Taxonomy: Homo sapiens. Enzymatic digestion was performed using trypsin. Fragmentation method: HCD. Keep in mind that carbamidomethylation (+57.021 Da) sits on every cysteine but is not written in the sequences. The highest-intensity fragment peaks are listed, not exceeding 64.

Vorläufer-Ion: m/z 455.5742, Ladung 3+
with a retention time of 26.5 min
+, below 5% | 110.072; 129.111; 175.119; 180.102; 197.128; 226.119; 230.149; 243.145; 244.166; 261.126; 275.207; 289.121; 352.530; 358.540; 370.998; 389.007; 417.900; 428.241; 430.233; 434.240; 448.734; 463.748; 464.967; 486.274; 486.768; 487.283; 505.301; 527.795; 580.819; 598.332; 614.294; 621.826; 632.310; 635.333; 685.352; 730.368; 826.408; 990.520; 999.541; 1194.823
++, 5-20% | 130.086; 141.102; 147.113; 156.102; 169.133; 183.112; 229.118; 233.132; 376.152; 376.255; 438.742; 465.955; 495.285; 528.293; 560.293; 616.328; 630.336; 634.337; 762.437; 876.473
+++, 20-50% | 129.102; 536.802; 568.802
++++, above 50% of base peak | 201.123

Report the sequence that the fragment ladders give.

Precursor at m/z 455.5742 and 3+, hence neutral mass 1363.701 Da.

y ions in order from the C-terminus, measured from water plus a proton (19.018):
y1 147.113: +128.095 = K
y2 275.207: +128.094 = K
y3 376.255: +101.048 = T
y4 505.301: +129.046 = E
y5 634.337: +129.036 = E
y6 762.437: +128.100 = K
y7 876.473: +114.036 = N
From the final y ion to the whole peptide (MH+): 488.24 = an unread stretch

The b ions, taken from the N-terminus, build up from a proton (1.007):
b2 229.118: +228.111 = a gap, perhaps D + L/I, or E + V, or M + P
b3 376.152: +147.034 = M(+15.99)

The complement of y 876.473 lies 113.09 from b 376.152: L/I

These steps get as far as [gap 228.111]M[+15.9949]LNKEETKK, leaving the gaps open. Read L as L or I.

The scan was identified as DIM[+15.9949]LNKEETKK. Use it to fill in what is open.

228.111 Da is DI, whose residues add up to 228.111.
Total: 1363.702 Da calculated, 1363.701 Da from the precursor.

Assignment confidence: confident, 99%
Peaks accounted for: 147.113 [y1], 275.207 [y2], 376.255 [y3], 505.301 [y4], 634.337 [y5], 762.437 [y6], 876.473 [y7], 438.742 [y7 2+], 495.285 [y8 2+], 568.802 [y9 2+], 229.118 [b2], 376.152 [b3], 129.102 [y1-H2O], 130.086 [y1-NH3], 487.283 [y4-H2O], 616.328 [y5-H2O], 430.233 [y7-NH3 2+], 486.274 [y8-H2O 2+], 486.768 [y8-NH3 2+], 536.802 [y9-CH4SO 2+], 560.293 [y9-NH3 2+], 201.123 [a2], 434.240 [p-CH4SO 3+], 230.149 [TK internal], 233.132 [IM[+15.9949]-CO internal], 243.145 [NK internal], 261.126 [IM[+15.9949] internal]